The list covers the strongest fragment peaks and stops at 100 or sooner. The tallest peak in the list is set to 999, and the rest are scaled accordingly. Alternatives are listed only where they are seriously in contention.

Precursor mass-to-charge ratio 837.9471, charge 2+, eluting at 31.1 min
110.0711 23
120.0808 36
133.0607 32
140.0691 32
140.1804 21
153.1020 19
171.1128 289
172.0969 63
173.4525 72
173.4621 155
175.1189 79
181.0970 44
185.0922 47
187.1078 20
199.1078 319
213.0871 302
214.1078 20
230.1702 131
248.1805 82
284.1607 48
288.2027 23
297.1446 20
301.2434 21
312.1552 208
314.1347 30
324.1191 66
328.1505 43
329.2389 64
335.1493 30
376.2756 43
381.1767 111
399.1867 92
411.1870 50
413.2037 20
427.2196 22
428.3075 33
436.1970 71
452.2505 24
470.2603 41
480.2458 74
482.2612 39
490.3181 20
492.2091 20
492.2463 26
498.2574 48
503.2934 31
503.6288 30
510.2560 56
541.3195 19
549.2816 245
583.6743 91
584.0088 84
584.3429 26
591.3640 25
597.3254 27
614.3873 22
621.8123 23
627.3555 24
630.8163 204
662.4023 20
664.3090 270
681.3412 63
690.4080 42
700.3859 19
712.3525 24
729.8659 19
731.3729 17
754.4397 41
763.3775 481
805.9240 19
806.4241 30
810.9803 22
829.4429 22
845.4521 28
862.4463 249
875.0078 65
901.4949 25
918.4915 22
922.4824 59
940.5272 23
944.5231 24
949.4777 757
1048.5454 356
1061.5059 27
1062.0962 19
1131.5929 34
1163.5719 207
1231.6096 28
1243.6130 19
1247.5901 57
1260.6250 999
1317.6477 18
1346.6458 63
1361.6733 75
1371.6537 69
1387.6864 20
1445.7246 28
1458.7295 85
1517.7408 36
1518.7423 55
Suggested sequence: (+229.16)-VVWC(+57.02)AVGEQELR (prob. 90%)
Theoretical neutral mass: 1673.8762 Da | Precursor mass error: +2.0 ppm | Matched intensity: 7% | Backbone bonds with an ion: 7 of 11 | Source protein: Lactotransferrin (LTF, P02788) | Measured neutral mass: 1673.880 Da
Peaks accounted for:
230.1702: tag ion
175.1189: y1
329.2389: b1
1346.6458: y11
1247.5901: y10
428.3075: b2
845.4521: b5
1061.5059: y9
944.5231: b6
288.2027: y2
614.3873: b3
301.2434: a1
1387.6864: b10
731.3729: y6

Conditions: Species of origin: Homo sapiens. Recorded for this sample: material: sperm from semen; clinical group: normal. Digestion enzyme: trypsin. Acquisition details: instrument Orbitrap Fusion, fragmentation HCD.